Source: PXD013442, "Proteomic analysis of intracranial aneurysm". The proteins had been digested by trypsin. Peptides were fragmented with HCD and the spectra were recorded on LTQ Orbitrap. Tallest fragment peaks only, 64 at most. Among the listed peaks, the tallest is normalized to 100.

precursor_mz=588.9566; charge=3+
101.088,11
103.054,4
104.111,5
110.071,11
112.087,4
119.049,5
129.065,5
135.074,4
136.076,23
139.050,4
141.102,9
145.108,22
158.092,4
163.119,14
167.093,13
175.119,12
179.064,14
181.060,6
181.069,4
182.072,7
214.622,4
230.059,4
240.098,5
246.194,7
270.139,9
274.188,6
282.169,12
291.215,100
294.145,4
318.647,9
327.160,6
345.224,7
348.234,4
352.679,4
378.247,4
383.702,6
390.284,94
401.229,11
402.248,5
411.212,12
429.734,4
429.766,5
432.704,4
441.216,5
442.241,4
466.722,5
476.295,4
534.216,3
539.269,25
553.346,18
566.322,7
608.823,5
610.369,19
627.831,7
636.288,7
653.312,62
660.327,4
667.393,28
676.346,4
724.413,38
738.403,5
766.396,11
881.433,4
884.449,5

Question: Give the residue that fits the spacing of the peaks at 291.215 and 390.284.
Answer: Peak-to-peak difference 99.069; matches valine (V), residue mass 99.068.

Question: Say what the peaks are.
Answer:
y1 +K[iTRAQ4plex] 291.215
y2 +V 390.284
y3 +Y 553.346
y4 +G 610.369
y5 +G 667.393
y6 +G 724.413
y7 +C[Carbamidomethyl] 884.449
b1 +[iTRAQ4plex]-H 282.169
b2 +E 411.212
b3 +Q 539.269
b3++ 270.139
b4 +N 653.312
b4++ 327.160
b5 +I 766.396
b5++ 383.702
b6++ +D 441.216
y1-NH3 274.188
b4-NH3 636.288
b4-NH3++ 318.647
b6-NH3++ 432.704
a5 738.403
H immonium 110.071
Y immonium 136.076
cleaved tag 145.108

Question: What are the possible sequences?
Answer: [iTRAQ4plex]-HEQNIDC[Carbamidomethyl]GGGYVK[iTRAQ4plex] (99%)

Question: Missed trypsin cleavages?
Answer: No, none.

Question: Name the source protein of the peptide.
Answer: Calreticulin (CALR, P27797), residues 99 to 111.